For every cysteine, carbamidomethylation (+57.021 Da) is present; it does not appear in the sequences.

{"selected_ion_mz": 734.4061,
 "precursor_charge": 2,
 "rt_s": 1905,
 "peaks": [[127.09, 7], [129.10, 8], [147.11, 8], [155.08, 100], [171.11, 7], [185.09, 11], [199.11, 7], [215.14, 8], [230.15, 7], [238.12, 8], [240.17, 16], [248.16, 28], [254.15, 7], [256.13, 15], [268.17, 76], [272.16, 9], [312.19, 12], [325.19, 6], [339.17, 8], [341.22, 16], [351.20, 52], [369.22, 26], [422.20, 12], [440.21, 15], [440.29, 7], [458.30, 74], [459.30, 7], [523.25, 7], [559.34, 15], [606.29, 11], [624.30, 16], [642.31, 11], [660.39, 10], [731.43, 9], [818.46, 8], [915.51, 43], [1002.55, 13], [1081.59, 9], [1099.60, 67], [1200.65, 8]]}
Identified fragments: 147.11 -> y1 +K; 248.16 -> y2 +T; 458.30 -> y4 +PL; 559.34 -> y5 +T; 660.39 -> y6 +T; 731.43 -> y7 +A; 818.46 -> y8 +S; 915.51 -> y9 +P; 1002.55 -> y10 +S; 1099.60 -> y11 +P; 1200.65 -> y12 +T; 155.08 -> b2 +PG; 268.17 -> b3 +L; 369.22 -> b4 +T; 129.10 -> y1-H2O; 230.15 -> y2-H2O; 440.29 -> y4-H2O; 1081.59 -> y11-H2O; 351.20 -> b4-H2O; 127.09 -> a2; 240.17 -> a3; 341.22 -> a4; 171.11 -> int. GL; 185.09 -> int. PS; 199.11 -> int. TP; 215.14 -> int. LT; 238.12 -> int. PSA-H2O; 254.15 -> int. GLT-H2O; 256.13 -> int. PSA; 272.16 -> int. GLT; 312.19 -> int. LTP; 440.21 -> int. PSPSA
Best hit: PGLTPSPSATTPLTK
Certainty: 0.99
Mods: none | Calculated mass: 1466.7981 Da | Precursor error: -0.3 ppm | Order not shown by the fragments: P1-G2, P12-L13

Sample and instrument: Sample conditions: run type: standard. For these spectra the fragmentation method was HCD. The sample consists of synthetic peptides.